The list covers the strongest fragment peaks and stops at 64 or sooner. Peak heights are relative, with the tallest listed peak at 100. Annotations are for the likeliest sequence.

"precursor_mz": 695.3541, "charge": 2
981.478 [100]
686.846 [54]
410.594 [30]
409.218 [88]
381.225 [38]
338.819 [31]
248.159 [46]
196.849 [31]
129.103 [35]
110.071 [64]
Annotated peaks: 248.159 (y2), 981.478 (y8), 409.218 (b4), 129.103 (y1-H2O), 381.225 (a4), 686.846 (p-NH3²⁺), 110.071 (imm(H))
Peptide call: TGIHPESYKETK
Confidence: tentative, 60%

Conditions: organism=Bacillus atrophaeus ATCC 9372. Digest: trypsin. Instrument of acquisition: Q Exactive HF.